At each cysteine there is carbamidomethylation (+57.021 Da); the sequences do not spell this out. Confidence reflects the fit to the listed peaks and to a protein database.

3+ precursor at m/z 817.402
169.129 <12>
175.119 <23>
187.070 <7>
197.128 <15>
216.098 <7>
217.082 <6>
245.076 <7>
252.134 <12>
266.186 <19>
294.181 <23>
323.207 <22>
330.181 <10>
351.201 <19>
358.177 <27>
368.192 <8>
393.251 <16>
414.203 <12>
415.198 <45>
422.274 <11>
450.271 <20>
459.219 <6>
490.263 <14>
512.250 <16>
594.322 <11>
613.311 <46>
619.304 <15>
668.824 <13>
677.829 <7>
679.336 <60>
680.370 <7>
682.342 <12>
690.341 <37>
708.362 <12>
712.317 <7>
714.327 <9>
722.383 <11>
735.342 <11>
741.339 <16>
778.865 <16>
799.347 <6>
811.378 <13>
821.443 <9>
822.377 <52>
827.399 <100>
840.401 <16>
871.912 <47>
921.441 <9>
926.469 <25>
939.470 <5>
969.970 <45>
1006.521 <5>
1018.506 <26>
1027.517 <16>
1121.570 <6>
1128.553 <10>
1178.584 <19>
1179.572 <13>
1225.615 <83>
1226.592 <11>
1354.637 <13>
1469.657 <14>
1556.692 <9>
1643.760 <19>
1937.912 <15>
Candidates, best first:
1) [-17.0265]-QFVGPPVVSSDEPTTVHAETVDR - 99%
Monoisotopic mass: 2449.1761 Da
Explained intensity: 68%
Bonds covered: 18 of 22
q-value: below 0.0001
Protein match: ubiquitinyl hydrolase 1 (SMACR_08750, A0A8S9A009)
Position in protein: 1175-1197
Taxon: Sordaria macrospora
Peak labels: 175.119 y1, 197.128 internal PV, 217.082 internal DE-28, 245.076 internal DE, 252.134 internal GPP, 294.181 internal PPV, 330.181 a3, 351.201 internal VGPP, 358.177 b3, 393.251 internal PPVV, 414.203 y7(2+), 415.198 b4, 490.263 y4, 512.250 b5, 613.311 y11(2+), 619.304 y5, 668.824 y12-18(2+), 677.829 y12(2+), 690.341 y6, 708.362 b7, 735.342 y13(2+), 778.865 y14(2+), 822.377 y15(2+), 827.399 y7, 871.912 y16(2+), 921.441 y17(2+), 926.469 y8, 969.970 y18(2+), 1018.506 y19(2+), 1027.517 y9, 1128.553 y10, 1225.615 y11, 1643.760 y15

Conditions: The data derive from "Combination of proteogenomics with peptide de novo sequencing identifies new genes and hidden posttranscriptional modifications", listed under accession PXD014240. Species: Sordaria macrospora. Sample details: strain: R19027 (wild type); genotype: wild type; genome: PRJNA391581; material: mycelium; time: 7 days; medium: BMM liquid medium; method: trypsin digestion, pH 8. The proteins had been digested by trypsin.